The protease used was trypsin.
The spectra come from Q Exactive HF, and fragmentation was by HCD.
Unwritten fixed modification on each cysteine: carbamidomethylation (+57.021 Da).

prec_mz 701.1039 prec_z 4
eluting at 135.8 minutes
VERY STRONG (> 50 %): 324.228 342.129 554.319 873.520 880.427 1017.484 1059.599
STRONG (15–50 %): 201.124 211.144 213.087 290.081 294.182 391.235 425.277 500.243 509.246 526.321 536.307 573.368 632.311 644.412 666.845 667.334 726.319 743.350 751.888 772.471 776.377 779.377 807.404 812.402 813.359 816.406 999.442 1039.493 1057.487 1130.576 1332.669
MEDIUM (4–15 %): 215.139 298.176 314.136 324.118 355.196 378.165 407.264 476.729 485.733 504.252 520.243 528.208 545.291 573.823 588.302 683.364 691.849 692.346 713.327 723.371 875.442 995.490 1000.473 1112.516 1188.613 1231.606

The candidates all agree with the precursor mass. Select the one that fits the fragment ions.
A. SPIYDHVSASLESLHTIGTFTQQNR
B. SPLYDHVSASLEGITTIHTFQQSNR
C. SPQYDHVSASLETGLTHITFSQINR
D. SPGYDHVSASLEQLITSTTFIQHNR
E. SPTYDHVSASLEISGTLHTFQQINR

B = SPLYDHVSASLEGITTIHTFQQSNR.

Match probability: 99%
Peak assignments: 298.176 (b3), 476.729 (b9-18^2), 485.733 (b9^2), 500.243 (y8-18^2), 504.252 (y4), 509.246 (y8^2), 520.243 (b10-18^2), 632.311 (y5), 666.845 (y11^2), 713.327 (b6), 723.371 (y12^2), 751.888 (y13^2), 779.377 (y6), 807.404 (y14-18^2), 812.402 (b7), 816.406 (y14^2), 880.427 (y7), 995.490 (y18^2), 1000.473 (y8-17), 1017.484 (y8), 1039.493 (b10-18), 1057.487 (b10), 1130.576 (y9), 1231.606 (y10), 1332.669 (y11)
Probably mixed in: NSQWQVPITVAVGSSPSDVK (3+), giving 545.291 (y5), 743.350 (b6), 776.377 (y8), 875.442 (y9)